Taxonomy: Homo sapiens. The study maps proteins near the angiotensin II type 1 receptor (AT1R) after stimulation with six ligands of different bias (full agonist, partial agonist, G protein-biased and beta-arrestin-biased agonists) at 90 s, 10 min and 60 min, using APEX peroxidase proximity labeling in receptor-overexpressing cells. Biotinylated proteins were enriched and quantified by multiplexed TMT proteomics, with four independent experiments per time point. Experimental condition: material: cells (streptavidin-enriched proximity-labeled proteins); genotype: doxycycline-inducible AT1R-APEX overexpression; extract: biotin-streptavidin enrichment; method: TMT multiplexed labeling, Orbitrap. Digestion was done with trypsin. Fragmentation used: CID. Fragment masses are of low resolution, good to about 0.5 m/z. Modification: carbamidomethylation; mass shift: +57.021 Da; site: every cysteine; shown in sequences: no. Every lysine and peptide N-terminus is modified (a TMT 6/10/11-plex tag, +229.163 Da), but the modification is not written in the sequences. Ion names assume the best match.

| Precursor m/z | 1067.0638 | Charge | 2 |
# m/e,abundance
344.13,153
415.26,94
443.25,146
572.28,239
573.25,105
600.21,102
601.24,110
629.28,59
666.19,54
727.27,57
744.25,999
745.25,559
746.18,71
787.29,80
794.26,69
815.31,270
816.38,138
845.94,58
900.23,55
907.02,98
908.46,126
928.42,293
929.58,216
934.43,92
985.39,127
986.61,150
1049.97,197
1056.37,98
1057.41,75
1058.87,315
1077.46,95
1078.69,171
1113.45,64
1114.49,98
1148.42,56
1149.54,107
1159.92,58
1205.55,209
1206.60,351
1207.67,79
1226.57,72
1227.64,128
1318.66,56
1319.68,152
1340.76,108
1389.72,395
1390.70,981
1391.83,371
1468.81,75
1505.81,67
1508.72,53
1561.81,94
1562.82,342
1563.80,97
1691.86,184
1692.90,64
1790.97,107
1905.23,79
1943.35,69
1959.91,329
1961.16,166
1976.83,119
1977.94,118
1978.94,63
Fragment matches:
m/z 666.19: y_5
m/z 794.26: y_6 +Q
m/z 1077.46: y_9 +GLL
m/z 1148.42: y_10 +A
m/z 1205.55: y_11 +G
m/z 1318.66: y_12 +L
m/z 1389.72: y_13 +A
m/z 1561.81: y_15 +GD
m/z 845.94: y_16²⁺ +E
m/z 344.13: b_1 +N
m/z 443.25: b_2 +V
m/z 572.28: b_3 +E
m/z 629.28: b_4 +G
m/z 744.25: b_5 +D
m/z 815.31: b_6 +A
m/z 928.42: b_7 +L
m/z 985.39: b_8 +G
m/z 1056.37: b_9 +A
m/z 1113.45: b_10 +G
m/z 1226.57: b_11 +L
m/z 727.27: b_5-NH3
m/z 415.26: a_2
m/z 601.24: a_4
m/z 787.29: a_6
m/z 1058.87: precursor-NH3²⁺
m/z 573.25: b_3 M+1
m/z 745.25: b_5 M+1
m/z 816.38: b_6 M+1
m/z 929.58: b_7 M+1
m/z 1057.41: b_9 M+1
Candidate peptides:
1. NVEGDALGAGLLQNYVDR, probability 0.99
PTMs: only the fixed ones | Formula: C89[13C]4H150N25[15N]O31 | Share of listed intensity explained: 50% | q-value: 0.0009